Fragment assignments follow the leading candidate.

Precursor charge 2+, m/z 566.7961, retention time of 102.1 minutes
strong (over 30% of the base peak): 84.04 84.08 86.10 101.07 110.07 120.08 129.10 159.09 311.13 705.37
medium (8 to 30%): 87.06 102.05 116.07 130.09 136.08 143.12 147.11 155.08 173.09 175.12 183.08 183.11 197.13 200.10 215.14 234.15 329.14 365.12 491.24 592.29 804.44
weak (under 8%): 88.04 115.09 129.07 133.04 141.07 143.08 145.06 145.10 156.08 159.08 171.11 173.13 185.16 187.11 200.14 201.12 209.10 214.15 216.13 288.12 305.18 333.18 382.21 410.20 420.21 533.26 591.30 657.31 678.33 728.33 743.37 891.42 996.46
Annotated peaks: 84.04 = immonium E-H2O; 84.08 = immonium K-NH3; 86.10 = immonium L/I; 88.04 = immonium D; 101.07 = immonium Q; 102.05 = a1; 129.10 = y1-H2O; 130.09 = y1-NH3; 147.11 = y1; 173.09 = a2; 183.08 = b2-H2O; 216.13 = y2-H2O; 234.15 = y2; 288.12 = TAD internal; 305.18 = y3; 311.13 = b3-H2O; 329.14 = b3; 410.20 = b4-H2O; 420.21 = y4; 491.24 = y5; 592.29 = y6; 705.37 = y7; 804.44 = y8
Sequence: EAQVLTADASK
Estimated confidence: 99%
Mods: none; Molecular formula: C47H81N13O19; Theoretical neutral mass: 1131.5772 Da; Mass error: +0.4 ppm; Intensity explained: 58%; Backbone bonds with an ion: 8 of 10; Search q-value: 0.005; Protein match: Adhesion G-protein coupled receptor G7 (Adgrg7, Q8BM96); Species: Mus musculus; Order not shown by the fragments: E1-Q3

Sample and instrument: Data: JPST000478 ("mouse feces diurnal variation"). Organism of origin: Mus musculus. Recorded for this sample: material: feces. The proteins were cleaved with trypsin. Mass spectrometer used: Q Exactive.